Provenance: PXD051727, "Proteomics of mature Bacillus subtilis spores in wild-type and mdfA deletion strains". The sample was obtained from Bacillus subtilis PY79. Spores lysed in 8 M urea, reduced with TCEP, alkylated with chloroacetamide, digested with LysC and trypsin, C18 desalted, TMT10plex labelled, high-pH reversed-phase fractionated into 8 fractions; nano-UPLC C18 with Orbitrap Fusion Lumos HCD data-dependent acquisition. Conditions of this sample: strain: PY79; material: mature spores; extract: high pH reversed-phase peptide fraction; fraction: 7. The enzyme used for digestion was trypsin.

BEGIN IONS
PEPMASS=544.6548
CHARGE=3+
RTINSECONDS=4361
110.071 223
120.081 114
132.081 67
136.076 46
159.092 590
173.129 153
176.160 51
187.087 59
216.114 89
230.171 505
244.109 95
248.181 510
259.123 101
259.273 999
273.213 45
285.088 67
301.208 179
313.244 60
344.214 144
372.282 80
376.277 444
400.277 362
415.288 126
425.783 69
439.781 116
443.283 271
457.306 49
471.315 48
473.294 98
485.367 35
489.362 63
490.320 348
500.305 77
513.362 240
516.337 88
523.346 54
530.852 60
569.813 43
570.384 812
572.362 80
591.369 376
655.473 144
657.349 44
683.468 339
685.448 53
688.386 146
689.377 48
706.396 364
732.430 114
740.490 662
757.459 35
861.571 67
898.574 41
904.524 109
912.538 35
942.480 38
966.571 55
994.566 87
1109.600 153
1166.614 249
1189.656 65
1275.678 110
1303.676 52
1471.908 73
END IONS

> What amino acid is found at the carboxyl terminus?
K (lysine).

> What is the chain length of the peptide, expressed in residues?
11 residues long.

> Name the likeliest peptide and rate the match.
[+229.1629]-AVIGLGWDTNK[+229.1629] (confident)

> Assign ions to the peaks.
159.092 is Imm-W, 216.114 is internal-GW-CO, 230.171 is cleaved tag, 244.109 is internal-GW, 273.213 is a1, 301.208 is b1, 372.282 is a2, 376.277 is y1, 400.277 is b2, 473.294 is y2-NH3, 485.367 is a3, 490.320 is y2, 513.362 is b3, 570.384 is b4, 591.369 is y3, 655.473 is a5, 683.468 is b5, 688.386 is y4-H2O, 706.396 is y4, 740.490 is b6

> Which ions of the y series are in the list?
y1, y2, y3 and y4.

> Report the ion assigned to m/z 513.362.
The ion b3 accounts for m/z 513.362: the first 3 residues (AVI), charge 1+.